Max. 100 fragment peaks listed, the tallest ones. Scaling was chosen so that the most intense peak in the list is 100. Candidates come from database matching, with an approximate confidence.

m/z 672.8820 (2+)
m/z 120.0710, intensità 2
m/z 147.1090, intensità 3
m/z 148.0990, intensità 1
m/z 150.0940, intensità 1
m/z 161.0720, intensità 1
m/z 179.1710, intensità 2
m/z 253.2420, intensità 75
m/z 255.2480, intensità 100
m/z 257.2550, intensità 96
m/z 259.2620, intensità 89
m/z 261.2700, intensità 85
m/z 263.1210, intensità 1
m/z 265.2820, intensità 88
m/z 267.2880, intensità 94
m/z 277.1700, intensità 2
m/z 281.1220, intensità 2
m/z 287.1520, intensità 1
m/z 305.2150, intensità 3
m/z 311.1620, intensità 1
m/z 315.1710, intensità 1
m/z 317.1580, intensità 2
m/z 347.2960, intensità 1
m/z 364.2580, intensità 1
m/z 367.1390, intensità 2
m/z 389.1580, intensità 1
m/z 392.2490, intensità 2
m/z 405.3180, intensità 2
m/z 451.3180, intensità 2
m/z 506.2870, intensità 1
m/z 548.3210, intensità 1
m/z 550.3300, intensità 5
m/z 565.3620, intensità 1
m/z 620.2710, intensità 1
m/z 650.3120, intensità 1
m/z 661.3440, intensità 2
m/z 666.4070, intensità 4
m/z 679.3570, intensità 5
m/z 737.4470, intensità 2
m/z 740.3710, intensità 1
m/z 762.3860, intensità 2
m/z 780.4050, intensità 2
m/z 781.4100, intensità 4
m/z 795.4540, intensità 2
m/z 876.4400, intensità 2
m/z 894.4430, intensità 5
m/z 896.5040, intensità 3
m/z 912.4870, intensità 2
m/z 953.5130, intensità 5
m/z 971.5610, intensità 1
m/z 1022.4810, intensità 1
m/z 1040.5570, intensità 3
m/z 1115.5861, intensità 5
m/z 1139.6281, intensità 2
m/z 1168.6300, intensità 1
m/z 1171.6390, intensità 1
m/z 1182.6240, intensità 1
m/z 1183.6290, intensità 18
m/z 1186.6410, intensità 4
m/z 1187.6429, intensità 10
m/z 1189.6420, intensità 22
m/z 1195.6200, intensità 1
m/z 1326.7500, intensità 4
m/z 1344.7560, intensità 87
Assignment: [TMTpro]-SGTETNK[TMTpro]
ID confidence: 90%
Alternative assignments: -
Calculated mass: 1343.7542 Da; Precursor mass error: -3.5 ppm; Backbone bonds with an ion: 6 of 6; Measured neutral mass: 1343.749 Da; Cleavage: one end was not made by the enzyme; Residues the ladder does not order: none
Ions assigned: tag ion = 305.2150; a1+ = 364.2580; b1+ = 392.2490; y1+ = 451.3180; y2+ = 565.3620; b4-H2O+ = 661.3440; y3+ = 666.4070; b4+ = 679.3570; b5-H2O+ = 762.3860; b5+ = 780.4050; y4+ = 795.4540; b6-H2O+ = 876.4400; b6+ = 894.4430; y5+ = 896.5040; y6+ = 953.5130; parent+ = 1344.7560

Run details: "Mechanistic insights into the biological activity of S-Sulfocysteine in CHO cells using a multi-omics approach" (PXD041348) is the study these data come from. Sample: Cricetulus griseus. Recorded for this sample: run type: fraction series; strain: CHO-K1 GS; material: cells; extract: tryptic peptides, high pH reversed-phase fraction; fraction: fraction 2. Cleaved with trypsin. Mass spectrometer: timsTOF Pro.